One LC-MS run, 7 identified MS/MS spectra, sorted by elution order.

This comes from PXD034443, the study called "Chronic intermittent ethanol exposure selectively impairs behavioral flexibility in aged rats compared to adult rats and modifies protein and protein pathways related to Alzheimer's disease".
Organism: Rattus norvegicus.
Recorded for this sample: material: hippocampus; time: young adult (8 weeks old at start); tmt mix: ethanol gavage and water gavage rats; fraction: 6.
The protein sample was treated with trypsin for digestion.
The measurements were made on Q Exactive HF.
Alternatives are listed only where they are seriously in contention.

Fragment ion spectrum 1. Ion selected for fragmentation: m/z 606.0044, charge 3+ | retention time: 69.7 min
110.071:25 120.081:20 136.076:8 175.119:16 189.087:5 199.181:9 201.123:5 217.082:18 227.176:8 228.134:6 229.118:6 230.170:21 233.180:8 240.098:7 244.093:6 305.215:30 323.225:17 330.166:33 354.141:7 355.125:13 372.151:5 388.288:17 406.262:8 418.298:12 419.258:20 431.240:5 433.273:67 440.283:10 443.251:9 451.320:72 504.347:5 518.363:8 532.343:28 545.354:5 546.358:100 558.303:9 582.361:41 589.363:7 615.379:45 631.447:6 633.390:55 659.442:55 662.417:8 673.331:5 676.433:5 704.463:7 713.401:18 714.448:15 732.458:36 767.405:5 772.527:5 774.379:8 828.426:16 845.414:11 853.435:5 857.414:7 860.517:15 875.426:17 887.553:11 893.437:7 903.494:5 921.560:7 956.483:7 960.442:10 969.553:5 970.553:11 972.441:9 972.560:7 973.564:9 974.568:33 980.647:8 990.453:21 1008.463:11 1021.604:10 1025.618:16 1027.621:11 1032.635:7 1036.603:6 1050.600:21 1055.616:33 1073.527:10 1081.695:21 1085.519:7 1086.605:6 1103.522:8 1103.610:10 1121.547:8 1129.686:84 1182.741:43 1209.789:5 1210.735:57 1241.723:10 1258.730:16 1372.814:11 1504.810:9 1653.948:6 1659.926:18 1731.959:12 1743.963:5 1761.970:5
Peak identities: [(451.320, "y1"), (582.361, "y2"), (713.401, "y3"), (828.426, "y4"), (956.483, "y5"), (419.258, "b1"), (532.343, "b2"), (633.390, "b3"), (732.458, "b4"), (860.517, "b5"), (1103.610, "b7"), (615.379, "b3-H2O"), (714.448, "b4-H2O"), (504.347, "a2"), (704.463, "a4"), (372.151, "int(QQD)"), (305.215, "intact tag")]
Proposed peptides:
#1 [+304.2071]-NLTVQQDMMK[+304.2071], probability 99%
Elemental formula: C65[13C]14H136N16[15N]4O23S2
Cleavages seen: 9 of 9

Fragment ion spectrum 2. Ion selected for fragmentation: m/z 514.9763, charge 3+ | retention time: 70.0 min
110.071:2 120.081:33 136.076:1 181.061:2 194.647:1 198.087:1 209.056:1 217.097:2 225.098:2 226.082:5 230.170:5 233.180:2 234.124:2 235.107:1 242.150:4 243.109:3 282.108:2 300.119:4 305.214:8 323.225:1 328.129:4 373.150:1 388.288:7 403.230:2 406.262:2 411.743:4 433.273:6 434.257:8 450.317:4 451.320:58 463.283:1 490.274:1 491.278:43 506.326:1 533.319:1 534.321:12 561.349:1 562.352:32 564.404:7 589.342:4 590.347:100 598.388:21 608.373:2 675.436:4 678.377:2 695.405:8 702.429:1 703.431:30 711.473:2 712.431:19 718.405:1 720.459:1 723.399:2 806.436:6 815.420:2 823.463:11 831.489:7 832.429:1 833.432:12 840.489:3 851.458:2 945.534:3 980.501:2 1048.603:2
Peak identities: [(451.320, "y1"), (598.388, "y2"), (712.431, "y3"), (840.489, "y4"), (434.257, "b1"), (491.278, "b2"), (590.347, "b3"), (703.431, "b4"), (831.489, "b5"), (945.534, "b6"), (695.405, "y3-NH3"), (823.463, "y4-NH3"), (406.262, "a1"), (463.283, "a2"), (562.352, "a3"), (675.436, "a4"), (242.150, "int(IQ)"), (243.109, "int(QN)"), (120.081, "imm(F)"), (305.214, "intact tag")]
Proposed peptides:
#1 [+304.2071]-EGVIQNFK[+304.2071], probability 99%
Elemental formula: C58[13C]14H117N13[15N]4O19
Cleavages seen: 7 of 7

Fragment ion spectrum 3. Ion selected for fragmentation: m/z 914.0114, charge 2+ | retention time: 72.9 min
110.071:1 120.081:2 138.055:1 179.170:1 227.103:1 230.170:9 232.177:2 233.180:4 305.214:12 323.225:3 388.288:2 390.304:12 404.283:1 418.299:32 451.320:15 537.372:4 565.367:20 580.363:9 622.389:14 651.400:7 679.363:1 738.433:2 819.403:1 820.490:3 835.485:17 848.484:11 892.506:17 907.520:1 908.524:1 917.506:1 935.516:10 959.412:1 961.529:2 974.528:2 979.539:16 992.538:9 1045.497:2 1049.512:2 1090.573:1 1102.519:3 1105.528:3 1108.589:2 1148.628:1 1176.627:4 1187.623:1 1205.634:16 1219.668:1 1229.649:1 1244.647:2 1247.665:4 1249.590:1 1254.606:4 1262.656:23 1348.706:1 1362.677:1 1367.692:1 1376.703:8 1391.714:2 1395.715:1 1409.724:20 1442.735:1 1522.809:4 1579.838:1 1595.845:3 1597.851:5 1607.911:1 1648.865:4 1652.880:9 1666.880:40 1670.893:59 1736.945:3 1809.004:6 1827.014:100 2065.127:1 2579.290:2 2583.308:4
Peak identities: [(451.320, "y1"), (580.363, "y2"), (651.400, "y3"), (738.433, "y4"), (835.485, "y5"), (892.506, "y6"), (979.539, "y7"), (1108.589, "y8"), (1205.634, "y9"), (1262.656, "y10"), (1409.724, "y11"), (418.299, "b1"), (565.367, "b2"), (622.389, "b3"), (848.484, "b5"), (935.516, "b6"), (992.538, "b7"), (1176.627, "b9"), (1247.665, "b10"), (1376.703, "b11"), (961.529, "y7-H2O"), (1090.573, "y8-H2O"), (1187.623, "y9-H2O"), (1244.647, "y10-H2O"), (1391.714, "y11-H2O"), (917.506, "b6-H2O"), (974.528, "b7-H2O"), (1229.649, "b10-H2O"), (390.304, "a1"), (537.372, "a2"), (820.490, "a5"), (907.520, "a6"), (1148.628, "a9"), (1219.668, "a10"), (1348.706, "a11"), (1827.014, "precursor"), (227.103, "int(PE)"), (120.081, "imm(F)"), (305.214, "intact tag"), (908.524, "a6 isotope")]
Proposed peptides:
#1 [+304.2071]-LFGPESGPSAEK[+304.2071], probability 99%
Elemental formula: C70[13C]14H133N15[15N]4O25
Cleavages seen: 11 of 11

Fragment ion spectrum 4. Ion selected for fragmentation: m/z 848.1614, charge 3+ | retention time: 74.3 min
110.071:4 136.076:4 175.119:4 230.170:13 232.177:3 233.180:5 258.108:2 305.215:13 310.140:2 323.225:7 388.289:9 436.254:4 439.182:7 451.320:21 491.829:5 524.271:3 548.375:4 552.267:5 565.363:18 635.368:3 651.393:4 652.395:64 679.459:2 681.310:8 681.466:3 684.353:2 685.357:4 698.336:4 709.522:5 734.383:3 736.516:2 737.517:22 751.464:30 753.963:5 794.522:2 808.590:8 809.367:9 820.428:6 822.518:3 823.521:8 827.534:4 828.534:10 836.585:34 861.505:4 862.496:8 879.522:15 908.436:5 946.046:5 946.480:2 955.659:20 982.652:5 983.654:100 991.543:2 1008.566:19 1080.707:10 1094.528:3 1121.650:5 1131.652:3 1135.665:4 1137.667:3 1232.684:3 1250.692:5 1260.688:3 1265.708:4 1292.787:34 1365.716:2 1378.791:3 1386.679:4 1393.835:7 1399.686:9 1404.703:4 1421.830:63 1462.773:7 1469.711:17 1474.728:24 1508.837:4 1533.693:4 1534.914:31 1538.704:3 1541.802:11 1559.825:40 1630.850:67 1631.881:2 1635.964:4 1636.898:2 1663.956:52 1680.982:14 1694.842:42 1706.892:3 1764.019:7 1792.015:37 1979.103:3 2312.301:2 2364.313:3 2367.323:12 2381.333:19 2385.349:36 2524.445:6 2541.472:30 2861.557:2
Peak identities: [(451.320, "y1"), (565.363, "y2"), (652.395, "y3"), (751.464, "y4"), (879.522, "y5"), (1008.566, "y6"), (1121.650, "y7"), (1250.692, "y8"), (1365.716, "y9"), (1462.773, "y10"), (1559.825, "y11"), (1706.892, "y12"), (737.517, "b1"), (836.585, "b2"), (983.654, "b3"), (1080.707, "b4"), (1292.787, "b6"), (1421.830, "b7"), (1534.914, "b8"), (1663.956, "b9"), (1792.015, "b10"), (946.046, "b11 2+"), (635.368, "y3-NH3"), (861.505, "y5-H2O"), (862.496, "y5-NH3"), (991.543, "y6-NH3"), (1232.684, "y8-H2O"), (1541.802, "y11-H2O"), (709.522, "a1"), (808.590, "a2"), (955.659, "a3"), (1393.835, "a7"), (1635.964, "a9"), (1764.019, "a10"), (258.108, "int(EQ)"), (310.140, "int(PPD)"), (439.182, "int(PPDE)"), (552.267, "int(PPDEI)"), (681.310, "int(PPDEIE)"), (305.215, "intact tag")]
Proposed peptides:
#1 [+304.2071]-K[+304.2071]VFPPDEIEQVSNK[+304.2071], probability 99%
Elemental formula: C97[13C]21H191N21[15N]6O33
Cleavages seen: 13 of 13

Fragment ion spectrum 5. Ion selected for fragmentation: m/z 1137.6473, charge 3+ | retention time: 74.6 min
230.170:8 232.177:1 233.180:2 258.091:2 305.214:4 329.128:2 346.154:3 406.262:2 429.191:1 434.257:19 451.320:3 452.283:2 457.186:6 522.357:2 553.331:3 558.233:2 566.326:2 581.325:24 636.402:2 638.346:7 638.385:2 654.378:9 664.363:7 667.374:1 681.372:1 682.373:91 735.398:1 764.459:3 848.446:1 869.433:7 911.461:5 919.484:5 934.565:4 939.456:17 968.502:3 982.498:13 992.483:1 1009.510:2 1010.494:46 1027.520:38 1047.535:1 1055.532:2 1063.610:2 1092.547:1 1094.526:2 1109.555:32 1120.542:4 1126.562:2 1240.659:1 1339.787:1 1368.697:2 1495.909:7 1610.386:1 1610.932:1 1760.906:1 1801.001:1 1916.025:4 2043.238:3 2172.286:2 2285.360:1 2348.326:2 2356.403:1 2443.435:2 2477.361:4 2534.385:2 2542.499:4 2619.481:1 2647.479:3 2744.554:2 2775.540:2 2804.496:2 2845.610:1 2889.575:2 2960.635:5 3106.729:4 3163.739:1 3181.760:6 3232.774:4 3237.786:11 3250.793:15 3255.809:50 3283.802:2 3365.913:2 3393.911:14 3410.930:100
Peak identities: [(451.320, "y1"), (522.357, "y2"), (636.402, "y3"), (764.459, "y4"), (934.565, "y6"), (1063.610, "y7"), (1495.909, "y8"), (1610.932, "y9"), (2043.238, "y10"), (2172.286, "y11"), (2285.360, "y12"), (2356.403, "y13"), (2443.435, "y14"), (2542.499, "y15"), (2744.554, "y17"), (2845.610, "y18"), (452.283, "b1"), (566.326, "b2"), (667.374, "b3"), (869.433, "b5"), (968.502, "b6"), (1055.532, "b7"), (1126.562, "b8"), (1368.697, "b10"), (1801.001, "b11"), (1916.025, "b12"), (2348.326, "b13"), (2477.361, "b14"), (2534.385, "b15"), (2647.479, "b16"), (2775.540, "b17"), (2889.575, "b18"), (2960.635, "b19"), (2619.481, "a16"), (3410.930, "precursor"), (305.214, "intact tag")]
Proposed peptides:
#1 [+304.2071]-FNTSDVSAIEK[+304.2071]DK[+304.2071]EGIQNAK[+304.2071], probability 99%
Elemental formula: C125[13C]28H252N30[15N]8O47
Cleavages seen: 18 of 19

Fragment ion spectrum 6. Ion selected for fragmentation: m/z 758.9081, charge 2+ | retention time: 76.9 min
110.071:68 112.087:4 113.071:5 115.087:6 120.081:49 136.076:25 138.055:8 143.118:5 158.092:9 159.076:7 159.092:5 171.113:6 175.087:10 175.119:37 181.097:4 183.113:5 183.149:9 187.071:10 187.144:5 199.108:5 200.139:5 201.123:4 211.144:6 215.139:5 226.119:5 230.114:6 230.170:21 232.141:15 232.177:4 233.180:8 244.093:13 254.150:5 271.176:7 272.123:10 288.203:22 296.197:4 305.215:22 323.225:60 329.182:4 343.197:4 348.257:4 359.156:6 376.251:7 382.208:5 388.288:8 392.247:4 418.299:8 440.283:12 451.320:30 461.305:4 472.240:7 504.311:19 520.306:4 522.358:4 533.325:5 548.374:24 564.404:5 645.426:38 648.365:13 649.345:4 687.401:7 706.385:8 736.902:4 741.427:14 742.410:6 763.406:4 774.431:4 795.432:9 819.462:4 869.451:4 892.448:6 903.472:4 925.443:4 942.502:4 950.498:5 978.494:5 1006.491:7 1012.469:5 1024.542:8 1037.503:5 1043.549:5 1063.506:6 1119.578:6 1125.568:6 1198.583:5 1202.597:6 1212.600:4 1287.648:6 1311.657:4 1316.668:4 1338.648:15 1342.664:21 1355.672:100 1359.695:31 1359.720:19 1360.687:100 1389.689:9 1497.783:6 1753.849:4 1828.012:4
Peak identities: [(175.119, "y1"), (232.141, "y2"), (869.451, "y7"), (1125.568, "y10"), (392.247, "b1"), (520.306, "b3"), (648.365, "b4"), (795.432, "b5"), (942.502, "b6"), (1043.549, "b7"), (158.092, "y1-NH3"), (112.087, "imm(R-NH3)"), (120.081, "imm(F)"), (305.215, "intact tag")]
Proposed peptides:
#1 [+304.2071]-SGAQFFTLEGR, probability 90%
Elemental formula: C62[13C]7H106N16[15N]2O20
Cleavages seen: 8 of 10

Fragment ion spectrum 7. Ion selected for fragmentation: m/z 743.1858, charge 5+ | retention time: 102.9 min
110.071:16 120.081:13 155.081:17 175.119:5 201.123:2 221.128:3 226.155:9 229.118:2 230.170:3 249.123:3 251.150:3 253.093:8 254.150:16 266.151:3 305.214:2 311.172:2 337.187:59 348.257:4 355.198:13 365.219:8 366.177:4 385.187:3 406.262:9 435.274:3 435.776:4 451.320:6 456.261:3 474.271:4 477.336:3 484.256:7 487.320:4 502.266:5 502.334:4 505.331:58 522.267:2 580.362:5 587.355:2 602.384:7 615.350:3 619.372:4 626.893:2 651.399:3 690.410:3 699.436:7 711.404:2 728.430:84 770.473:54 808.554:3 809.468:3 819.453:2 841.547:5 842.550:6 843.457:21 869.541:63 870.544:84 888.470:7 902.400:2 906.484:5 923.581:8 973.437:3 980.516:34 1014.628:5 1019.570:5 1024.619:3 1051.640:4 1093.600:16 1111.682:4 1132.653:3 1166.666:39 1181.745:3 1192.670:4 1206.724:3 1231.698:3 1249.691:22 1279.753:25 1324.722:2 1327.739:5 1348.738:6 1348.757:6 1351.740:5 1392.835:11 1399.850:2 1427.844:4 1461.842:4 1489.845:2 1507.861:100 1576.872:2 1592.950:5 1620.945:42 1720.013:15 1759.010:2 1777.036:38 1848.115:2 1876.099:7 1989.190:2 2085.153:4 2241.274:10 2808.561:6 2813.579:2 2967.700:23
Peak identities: [(451.320, "y1"), (580.362, "y2"), (651.399, "y3"), (809.468, "y5"), (619.372, "b4"), (690.410, "b5"), (819.453, "b6"), (906.484, "b7"), (1019.570, "b8"), (1132.653, "b9"), (888.470, "b7-H2O"), (120.081, "imm(F)"), (305.214, "intact tag")]
Proposed peptides:
#1 [+304.2071]-LGGSAESLIPGFQATQGDAFATSSFSAGTAEK[+304.2071], probability 90%
Elemental formula: C151[13C]14H257N37[15N]4O55
Cleavages seen: 10 of 31